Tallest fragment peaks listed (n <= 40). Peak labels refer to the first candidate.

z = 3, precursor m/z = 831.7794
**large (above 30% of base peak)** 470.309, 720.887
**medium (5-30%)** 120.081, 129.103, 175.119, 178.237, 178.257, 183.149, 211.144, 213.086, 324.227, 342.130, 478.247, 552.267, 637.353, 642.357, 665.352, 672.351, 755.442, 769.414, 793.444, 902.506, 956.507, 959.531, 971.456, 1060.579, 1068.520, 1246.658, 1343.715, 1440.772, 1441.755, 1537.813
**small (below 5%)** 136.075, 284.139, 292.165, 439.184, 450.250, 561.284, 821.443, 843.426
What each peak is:
ion	m/z
y1 +R	175.119
y4 +PVV	470.309
y6 +GD	642.357
y7 +I	755.442
y8 +F	902.506
y9 +G	959.531
y10 +T	1060.579
y11 +W	1246.658
y12 +P	1343.715
y13 +P	1440.772
y13++	720.887
y14 +P	1537.813
y14++	769.414
b2 +YK	292.165
b7	843.426
b8 +L	956.507
int PL-CO	183.149
int PL	211.144
int PD	213.086
int PW	284.139
int PLL	324.227
int PDE	342.130
int PDEP	439.184
int PPPW	478.247
int PDEPL	552.267
int PDEPLL	665.352
imm F	120.081
imm Y	136.075
Call: YKPDEPLLPPPWTGFIGDPVVR (prob. 99%)
PTMs: none; Error: +2.4 ppm; Matched intensity: 83%; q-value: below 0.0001; Precursor neutral mass: 2492.316 Da; Residues the ladder does not order: Y1-K2, P3-L7, G17-D18, P19-V21

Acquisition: The sample material stems from Moorella thermoacetica ATCC 39073. Proteins extracted with 1% SDS and 8 M urea, sonicated, trypsin digested, C18 spin column cleanup; EASY-nano-LC 1200 coupled to Orbitrap Fusion Lumos, DDA, label-free. Digested with trypsin. Measured on Orbitrap Fusion Lumos (HCD).